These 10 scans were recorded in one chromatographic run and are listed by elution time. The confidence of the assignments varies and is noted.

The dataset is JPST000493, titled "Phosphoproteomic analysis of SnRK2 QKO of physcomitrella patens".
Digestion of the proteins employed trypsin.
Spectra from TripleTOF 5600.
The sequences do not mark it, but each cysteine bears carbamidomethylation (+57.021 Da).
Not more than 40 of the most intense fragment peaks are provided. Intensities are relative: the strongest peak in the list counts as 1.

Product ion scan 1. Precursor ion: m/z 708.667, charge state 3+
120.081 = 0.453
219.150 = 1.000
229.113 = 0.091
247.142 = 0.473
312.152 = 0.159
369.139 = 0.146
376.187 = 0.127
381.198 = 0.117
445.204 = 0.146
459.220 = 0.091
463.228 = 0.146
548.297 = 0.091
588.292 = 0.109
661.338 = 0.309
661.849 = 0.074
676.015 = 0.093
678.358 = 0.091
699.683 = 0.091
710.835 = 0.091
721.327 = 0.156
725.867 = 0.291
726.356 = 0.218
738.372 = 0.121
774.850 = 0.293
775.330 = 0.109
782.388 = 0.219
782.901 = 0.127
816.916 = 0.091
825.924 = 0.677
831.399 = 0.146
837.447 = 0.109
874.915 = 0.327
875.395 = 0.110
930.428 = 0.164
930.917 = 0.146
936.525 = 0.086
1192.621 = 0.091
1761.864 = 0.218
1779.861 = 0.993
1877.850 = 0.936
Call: FVESLEEQQVVSGGRHS[Phospho]R
Reliability: 0.85
Also possible: FVESLEEQQVVS[Phospho]GGRHSR (0.10)
The doubt is over which residue is modified.
Backbone bonds with an ion: 4 of 17
Order not fixed by the main ion series: F1-V2, E6-R18
Identified fragments (first sequence):
120.081 → F immonium
219.150 → a2
247.142 → b2
376.187 → b3
381.198 → y3-H3PO4
445.204 → b4-H2O
463.228 → b4
661.338 → y12-H3PO4^2
676.015 → precursor-H3PO4^3
725.867 → y13-H3PO4^2
738.372 → y7-H3PO4
774.850 → y13^2
782.388 → y14-H3PO4^2
825.924 → y15-H3PO4^2
831.399 → y14^2
837.447 → y8-H3PO4
874.915 → y15^2
930.428 → y16-H2O^2
930.917 → y16-NH3^2
936.525 → y9-H3PO4
1192.621 → y11-H3PO4
1779.861 → y16-H3PO4
1877.850 → y16

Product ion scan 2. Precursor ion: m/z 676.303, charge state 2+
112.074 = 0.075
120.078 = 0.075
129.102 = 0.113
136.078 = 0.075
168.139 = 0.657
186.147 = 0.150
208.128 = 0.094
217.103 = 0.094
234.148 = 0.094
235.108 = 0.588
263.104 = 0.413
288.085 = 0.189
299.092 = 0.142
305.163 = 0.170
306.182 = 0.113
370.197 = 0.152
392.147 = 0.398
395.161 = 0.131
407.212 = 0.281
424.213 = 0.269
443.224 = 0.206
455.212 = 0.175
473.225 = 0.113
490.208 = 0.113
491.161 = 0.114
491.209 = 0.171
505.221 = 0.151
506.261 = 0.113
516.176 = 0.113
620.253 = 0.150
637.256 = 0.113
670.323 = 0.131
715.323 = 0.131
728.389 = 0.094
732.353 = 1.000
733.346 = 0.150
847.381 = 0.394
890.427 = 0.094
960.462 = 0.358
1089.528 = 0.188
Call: DFELDPEGQSSK
Reliability: 0.99
Also possible: -
Backbone bonds with an ion: 6 of 11
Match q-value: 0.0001
Order not fixed by the main ion series: D1-F2, P6-E7, G8-S10, S11-K12
Identified fragments:
120.078 → F immonium
129.102 → y1-H2O
234.148 → y2
235.108 → a2
263.104 → b2
392.147 → b3
455.212 → int ELDP
505.221 → b4
506.261 → y5
620.253 → b5
715.323 → y7-NH3
732.353 → y7
847.381 → y8
960.462 → y9

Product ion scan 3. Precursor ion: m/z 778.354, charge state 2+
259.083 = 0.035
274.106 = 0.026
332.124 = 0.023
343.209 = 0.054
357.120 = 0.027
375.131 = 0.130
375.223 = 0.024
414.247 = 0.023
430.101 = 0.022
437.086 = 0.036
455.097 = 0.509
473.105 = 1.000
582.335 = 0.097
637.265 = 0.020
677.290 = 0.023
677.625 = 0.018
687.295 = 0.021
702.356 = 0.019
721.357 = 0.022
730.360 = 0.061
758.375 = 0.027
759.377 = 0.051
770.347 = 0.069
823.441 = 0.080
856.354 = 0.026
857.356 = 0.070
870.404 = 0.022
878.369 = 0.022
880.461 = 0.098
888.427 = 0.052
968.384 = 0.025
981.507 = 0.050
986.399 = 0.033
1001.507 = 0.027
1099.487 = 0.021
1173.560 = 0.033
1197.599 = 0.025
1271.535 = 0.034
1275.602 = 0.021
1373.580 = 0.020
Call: ALTGDLEGTNS[Phospho]LER
Reliability: 0.40
Also possible: ALTGDLEGT[Phospho]NSLER (0.20)
The doubt is over which residue is modified.
Identified fragments (first sequence):
677.290 → y12-H2O^2
758.375 → y7-H3PO4
856.354 → y7
968.384 → y8-NH3

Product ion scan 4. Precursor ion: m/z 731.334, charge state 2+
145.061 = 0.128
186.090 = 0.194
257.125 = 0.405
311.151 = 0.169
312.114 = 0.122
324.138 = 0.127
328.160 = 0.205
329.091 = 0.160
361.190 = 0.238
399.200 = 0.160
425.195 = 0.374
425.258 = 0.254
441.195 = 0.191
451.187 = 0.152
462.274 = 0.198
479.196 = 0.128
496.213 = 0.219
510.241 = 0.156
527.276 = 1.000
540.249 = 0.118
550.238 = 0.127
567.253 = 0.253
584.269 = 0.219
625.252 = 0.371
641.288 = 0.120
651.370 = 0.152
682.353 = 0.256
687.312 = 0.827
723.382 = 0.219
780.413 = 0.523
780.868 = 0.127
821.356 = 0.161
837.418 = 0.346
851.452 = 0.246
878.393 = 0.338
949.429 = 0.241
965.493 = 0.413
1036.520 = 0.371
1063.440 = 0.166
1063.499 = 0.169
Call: ANAAANAGPVPS[Phospho]WR
Reliability: 0.99
Also possible: -
Backbone bonds with an ion: 8 of 13
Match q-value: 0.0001
Order not fixed by the main ion series: A1-N2, P9-V10, P11-R14
Identified fragments:
186.090 → b2
257.125 → b3
328.160 → b4
399.200 → b5
496.213 → b6-NH3
527.276 → y4-H3PO4
567.253 → b7-NH3
584.269 → b7
625.252 → y4
641.288 → b8
682.353 → precursor-H3PO4^2
687.312 → y13-NH3^2
723.382 → y6-H3PO4
780.413 → y7-H3PO4
821.356 → y6
837.418 → b10
851.452 → y8-H3PO4
878.393 → y7
949.429 → y8
965.493 → y9-H3PO4
1036.520 → y10-H3PO4

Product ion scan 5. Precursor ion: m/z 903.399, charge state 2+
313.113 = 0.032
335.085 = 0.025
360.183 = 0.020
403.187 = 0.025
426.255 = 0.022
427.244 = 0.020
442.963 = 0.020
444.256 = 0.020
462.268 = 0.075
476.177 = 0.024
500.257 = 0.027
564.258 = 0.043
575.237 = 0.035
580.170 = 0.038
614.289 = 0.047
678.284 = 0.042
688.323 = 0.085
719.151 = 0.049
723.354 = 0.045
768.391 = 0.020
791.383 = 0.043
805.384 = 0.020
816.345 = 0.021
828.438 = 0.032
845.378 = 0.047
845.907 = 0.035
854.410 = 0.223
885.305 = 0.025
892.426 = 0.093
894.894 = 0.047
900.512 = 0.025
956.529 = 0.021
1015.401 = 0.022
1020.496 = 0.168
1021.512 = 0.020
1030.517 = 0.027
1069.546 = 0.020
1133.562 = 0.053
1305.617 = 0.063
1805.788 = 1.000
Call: VYS[Phospho]AGDIQTLNGM[Oxidation]QGR
Reliability: 0.99
Also possible: -
Backbone bonds with an ion: 6 of 15
Order not fixed by the main ion series: V1-A4, G5-D6, L10-N11, G12-R16
Identified fragments:
500.257 → y5-CH4SO
564.258 → y5
575.237 → b6-H3PO4
688.323 → b7-H3PO4
723.354 → y14-H3PO4^2
791.383 → y7
854.410 → precursor-H3PO4^2
892.426 → y8
894.894 → precursor-NH3^2
1015.401 → b9
1020.496 → y9
1030.517 → b10-H3PO4
1133.562 → y10
1305.617 → y12
1805.788 → precursor

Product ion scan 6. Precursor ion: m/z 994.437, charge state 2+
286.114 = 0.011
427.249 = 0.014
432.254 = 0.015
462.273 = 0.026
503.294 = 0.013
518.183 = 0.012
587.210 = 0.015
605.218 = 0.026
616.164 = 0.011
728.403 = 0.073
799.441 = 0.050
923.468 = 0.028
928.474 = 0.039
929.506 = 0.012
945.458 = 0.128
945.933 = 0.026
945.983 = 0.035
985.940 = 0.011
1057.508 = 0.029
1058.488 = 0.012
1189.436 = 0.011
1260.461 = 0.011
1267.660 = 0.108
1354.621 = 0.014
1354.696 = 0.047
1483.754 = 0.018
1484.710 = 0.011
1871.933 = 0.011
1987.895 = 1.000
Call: S[Phospho]SYSESPLEEAPQASVAR
Reliability: 0.35
Also possible: SSY[Phospho]SESPLEEAPQASVAR (0.30); SS[Phospho]YSESPLEEAPQASVAR (0.20); SSYS[Phospho]ESPLEEAPQASVAR (0.10)
The doubt is over which residue is modified.
Identified fragments (first sequence):
432.254 → y4
503.294 → y5
616.164 → b5-H2O
728.403 → y7
799.441 → y8
928.474 → y9
945.458 → precursor-H3PO4^2
1057.508 → y10
1189.436 → b10
1260.461 → b11
1267.660 → y12
1354.696 → y13
1483.754 → y14

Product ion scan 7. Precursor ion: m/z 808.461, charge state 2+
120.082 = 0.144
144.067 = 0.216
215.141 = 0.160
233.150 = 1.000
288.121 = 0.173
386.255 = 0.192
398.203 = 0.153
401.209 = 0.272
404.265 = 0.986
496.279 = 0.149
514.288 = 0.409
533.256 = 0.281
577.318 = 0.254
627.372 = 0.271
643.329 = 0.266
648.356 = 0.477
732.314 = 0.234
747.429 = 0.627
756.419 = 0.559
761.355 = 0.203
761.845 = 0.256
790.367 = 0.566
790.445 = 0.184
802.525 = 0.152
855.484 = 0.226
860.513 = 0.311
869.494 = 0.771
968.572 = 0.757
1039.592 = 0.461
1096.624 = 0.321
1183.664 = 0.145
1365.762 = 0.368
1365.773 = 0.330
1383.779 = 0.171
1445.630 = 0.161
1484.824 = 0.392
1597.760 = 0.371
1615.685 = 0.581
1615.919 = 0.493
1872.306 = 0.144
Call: ITGEILEIVAGSTVTI
Reliability: 0.99
Also possible: -
Backbone bonds with an ion: 12 of 15
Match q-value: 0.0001
Order not fixed by the main ion series: I1-T2, G3-E4, T13-V14
Identified fragments:
215.141 → b2
233.150 → y2
288.121 → int TGE
401.209 → b4
496.279 → b5-H2O
514.288 → b5
577.318 → y6
627.372 → b6
648.356 → y7
747.429 → y8
756.419 → b7
860.513 → y9
869.494 → b8
968.572 → b9
1039.592 → b10
1096.624 → b11
1183.664 → b12
1365.762 → b14-H2O
1383.779 → b14
1484.824 → b15
1615.919 → precursor

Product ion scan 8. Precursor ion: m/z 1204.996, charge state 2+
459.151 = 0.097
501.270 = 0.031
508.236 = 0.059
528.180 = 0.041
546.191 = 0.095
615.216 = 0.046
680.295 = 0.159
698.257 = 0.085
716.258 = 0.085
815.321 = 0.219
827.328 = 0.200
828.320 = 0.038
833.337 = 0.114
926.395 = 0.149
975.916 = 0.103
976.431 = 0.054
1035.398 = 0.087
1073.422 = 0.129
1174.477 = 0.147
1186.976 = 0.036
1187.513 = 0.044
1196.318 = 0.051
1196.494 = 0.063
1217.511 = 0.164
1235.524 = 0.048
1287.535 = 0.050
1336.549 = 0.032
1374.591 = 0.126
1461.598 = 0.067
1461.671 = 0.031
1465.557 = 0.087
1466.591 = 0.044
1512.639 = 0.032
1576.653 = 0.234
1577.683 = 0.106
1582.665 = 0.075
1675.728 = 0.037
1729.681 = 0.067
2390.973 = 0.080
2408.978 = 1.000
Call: [Acetyl]-MAFCSSLSFTSISS[Phospho]KS[Phospho]NPQK
Reliability: 0.25
Also possible: [Acetyl]-MAFCSSLSFTSIS[Phospho]SKS[Phospho]NPQK (0.15); [Acetyl]-MAFCSSLSFTSIS[Phospho]S[Phospho]KSNPQK (0.10)
The doubt is over which residue is modified.
Identified fragments (first sequence):
1035.398 → y8
1073.422 → b9
1174.477 → b10
1196.494 → precursor-NH3^2
1217.511 → y10-H2O
1235.524 → y10
1336.549 → y11
1374.591 → b12
1466.591 → y12-NH3
2408.978 → precursor

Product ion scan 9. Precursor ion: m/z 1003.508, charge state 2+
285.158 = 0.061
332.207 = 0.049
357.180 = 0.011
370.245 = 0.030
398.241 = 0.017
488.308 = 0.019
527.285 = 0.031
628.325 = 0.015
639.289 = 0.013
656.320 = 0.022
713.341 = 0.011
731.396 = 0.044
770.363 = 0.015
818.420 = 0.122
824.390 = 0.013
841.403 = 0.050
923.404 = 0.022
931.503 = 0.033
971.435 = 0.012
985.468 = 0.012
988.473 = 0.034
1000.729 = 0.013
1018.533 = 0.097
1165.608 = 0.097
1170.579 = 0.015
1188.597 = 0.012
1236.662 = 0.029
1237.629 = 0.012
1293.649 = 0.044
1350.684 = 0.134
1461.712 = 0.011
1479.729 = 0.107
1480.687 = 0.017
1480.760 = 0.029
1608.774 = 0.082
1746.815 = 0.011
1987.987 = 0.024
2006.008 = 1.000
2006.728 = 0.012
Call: VANIEEGGAFSISGGEDILK
Reliability: 0.99
Also possible: -
Backbone bonds with an ion: 13 of 19
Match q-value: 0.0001
Order not fixed by the main ion series: V1-N3, G14-E16, D17-I18, L19-K20
Identified fragments:
285.158 → b3
370.245 → a4
398.241 → b4
488.308 → y4
527.285 → b5
628.325 → a6
639.289 → b6-NH3
656.320 → b6
713.341 → b7
731.396 → y7
770.363 → b8
818.420 → y8
824.390 → b9-NH3
841.403 → b9
931.503 → y9
971.435 → b10-NH3
988.473 → b10
1018.533 → y10
1165.608 → y11
1170.579 → b12-H2O
1188.597 → b12
1236.662 → y12
1293.649 → y13
1350.684 → y14
1461.712 → y15-H2O
1479.729 → y15
1608.774 → y16
1746.815 → b18
2006.008 → precursor

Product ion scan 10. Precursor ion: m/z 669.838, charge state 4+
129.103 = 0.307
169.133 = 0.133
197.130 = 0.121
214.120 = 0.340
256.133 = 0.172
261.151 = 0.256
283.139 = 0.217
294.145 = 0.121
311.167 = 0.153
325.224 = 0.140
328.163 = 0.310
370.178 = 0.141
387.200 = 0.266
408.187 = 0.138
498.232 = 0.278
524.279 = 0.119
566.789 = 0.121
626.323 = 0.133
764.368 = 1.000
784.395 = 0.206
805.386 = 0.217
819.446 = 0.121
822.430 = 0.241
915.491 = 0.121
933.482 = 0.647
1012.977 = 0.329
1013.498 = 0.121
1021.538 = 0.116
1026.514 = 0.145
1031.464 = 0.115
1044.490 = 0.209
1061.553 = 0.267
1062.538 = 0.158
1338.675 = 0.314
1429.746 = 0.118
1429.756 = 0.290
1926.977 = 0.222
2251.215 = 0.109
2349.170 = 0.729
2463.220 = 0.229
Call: GGVNPVKPGTNQPGTLQGGGT[Phospho]RYVGGK
Reliability: 0.90
Also possible: -
Backbone bonds with an ion: 8 of 26
Order not fixed by the main ion series: G1-V3, P5-V6, P8-N11, P13-Q17, G18-V24, G25-K27
Identified fragments:
129.103 → y1-H2O
214.120 → b3
261.151 → y3
283.139 → int QPG
325.224 → int PVK
328.163 → b4
408.187 → b5-NH3
498.232 → int PGTNQ
524.279 → b6
566.789 → b12-NH3^2
764.368 → y15^2
819.446 → y8-H3PO4
933.482 → y10-H3PO4
1012.977 → y20^2
1021.538 → b11
1031.464 → y10
1061.553 → y11-H3PO4
1429.756 → y15-H3PO4
1926.977 → y20-H3PO4
2251.215 → y23-H3PO4
2349.170 → y23
2463.220 → y24